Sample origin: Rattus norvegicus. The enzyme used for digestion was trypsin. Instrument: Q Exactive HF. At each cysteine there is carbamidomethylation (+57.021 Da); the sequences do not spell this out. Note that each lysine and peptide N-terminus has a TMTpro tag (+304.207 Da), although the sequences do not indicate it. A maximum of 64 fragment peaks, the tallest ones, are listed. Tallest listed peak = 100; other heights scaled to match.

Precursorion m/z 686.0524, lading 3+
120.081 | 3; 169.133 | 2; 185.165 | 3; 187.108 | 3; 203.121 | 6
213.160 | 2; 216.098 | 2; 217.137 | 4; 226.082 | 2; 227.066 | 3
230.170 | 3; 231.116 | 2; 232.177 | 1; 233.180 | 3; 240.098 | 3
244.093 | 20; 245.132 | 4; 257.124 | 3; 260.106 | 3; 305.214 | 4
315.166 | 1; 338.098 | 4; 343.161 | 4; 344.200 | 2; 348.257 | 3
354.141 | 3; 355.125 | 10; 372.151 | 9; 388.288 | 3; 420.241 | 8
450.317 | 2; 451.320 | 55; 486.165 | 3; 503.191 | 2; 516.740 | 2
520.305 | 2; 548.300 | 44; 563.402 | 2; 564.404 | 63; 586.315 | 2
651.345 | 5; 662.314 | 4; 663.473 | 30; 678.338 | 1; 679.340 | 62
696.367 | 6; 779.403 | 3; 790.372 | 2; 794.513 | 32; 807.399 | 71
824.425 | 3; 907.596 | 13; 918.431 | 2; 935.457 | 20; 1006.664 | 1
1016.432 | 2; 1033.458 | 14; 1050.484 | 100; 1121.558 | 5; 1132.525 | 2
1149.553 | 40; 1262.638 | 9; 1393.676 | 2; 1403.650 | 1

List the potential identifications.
{"DQMQQDVIMVLK": 0.99}

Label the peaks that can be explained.
185.165: internal VI-CO; 203.121: internal MV-CO; 213.160: internal VI; 216.098: internal QD-CO; 217.137: internal IM-CO; 231.116: internal MV; 244.093: internal QD; 245.132: internal IM; 257.124: internal QQ; 260.106: internal QM; 305.214: whole tag; 343.161: internal QDV; 344.200: internal VIM; 372.151: internal QQD; 420.241: b1; 451.320: y1; 503.191: internal MQQD; 520.305: a2; 548.300: b2; 564.404: y2; 651.345: a3; 662.314: b3-NH3; 663.473: y3; 679.340: b3; 779.403: a4; 790.372: b4-NH3; 794.513: y4; 807.399: b4; 907.596: y5; 918.431: b5-NH3; 935.457: b5; 1006.664: y6; 1033.458: b6-NH3; 1050.484: b6; 1121.558: a7; 1132.525: b7-NH3; 1149.553: b7; 1262.638: b8; 1393.676: b9

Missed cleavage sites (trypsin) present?
None.

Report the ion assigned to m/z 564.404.
The m/z 564.404 peak is y2, meaning the last 2 residues (LK), charge 1+.

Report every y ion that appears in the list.
y1, y2, y3, y4, y5 and y6.